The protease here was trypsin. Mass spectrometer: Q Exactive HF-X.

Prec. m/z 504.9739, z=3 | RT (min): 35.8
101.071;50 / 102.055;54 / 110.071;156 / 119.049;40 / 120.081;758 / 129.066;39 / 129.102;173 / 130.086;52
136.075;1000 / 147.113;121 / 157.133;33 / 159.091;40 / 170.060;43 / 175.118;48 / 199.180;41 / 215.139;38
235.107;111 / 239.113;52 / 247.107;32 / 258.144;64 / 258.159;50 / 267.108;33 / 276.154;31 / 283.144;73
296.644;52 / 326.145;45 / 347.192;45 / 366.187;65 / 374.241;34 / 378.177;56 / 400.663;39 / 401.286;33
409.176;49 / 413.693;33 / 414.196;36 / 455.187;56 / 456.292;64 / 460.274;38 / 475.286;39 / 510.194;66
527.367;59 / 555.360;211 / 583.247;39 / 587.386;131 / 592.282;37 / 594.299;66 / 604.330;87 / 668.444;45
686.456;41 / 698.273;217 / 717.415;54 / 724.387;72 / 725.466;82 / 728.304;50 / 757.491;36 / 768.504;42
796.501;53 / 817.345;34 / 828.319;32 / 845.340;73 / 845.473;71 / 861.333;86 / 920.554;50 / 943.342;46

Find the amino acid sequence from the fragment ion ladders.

The precursor m/z of 504.9739 at charge 3+ translates to a neutral mass of 1511.900 Da.

Start at 19.018 (water plus a proton) and follow the y series from the C-terminus:
y1 147.113: +128.095 = K
y3 374.241: +227.128 = a gap, perhaps A + R, or L/I + N, or Q + V
y4 475.286: +101.045 = T
y5 604.330: +129.044 = E
y6 717.415: +113.085 = L/I
y ion 845.473: +128.058 = a gap, perhaps Q, or A + G
Remainder from the last y ion to MH+: 667.43 = an unread stretch

b-ion series, N-terminus onward, starting at 1.007 (a proton):
b2 258.159: +257.152 = a gap, perhaps E + K, or R + T
b4 456.292: +198.133 = a gap consistent with V + V
b5 555.360: +99.068 = V
b6 668.444: +113.084 = L/I
b7 725.466: +57.022 = G
b8 796.501: +71.035 = A

Together the steps give [gap 257.152][gap 198.133]VLGALET[gap 227.128]K, with each open stretch written as its mass. L is written for L/I.

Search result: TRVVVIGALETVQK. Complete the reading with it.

TR weighs 257.149, for the gap of 257.152.
VV weighs 198.137, for the gap of 198.133.
VQ weighs 227.127, for the gap of 227.128.
The peptide's calculated mass is 1511.904 Da.

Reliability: confident, 99%
Peak identities:
* 555.360 = b5
* 129.102 = y1-H2O
* 147.113 = y1
* 604.330 = y5
* 725.466 = b7
* 845.473 = y8
* 456.292 = b4
* 258.144 = y2-NH3
* 527.367 = a5
* 717.415 = y6
* 102.055 = E immonium
* 796.501 = b8
* 130.086 = y1-NH3
* 258.159 = b2
* 101.071 = Q immonium
* 668.444 = b6
* 768.504 = a8
* 475.286 = y4
* 374.241 = y3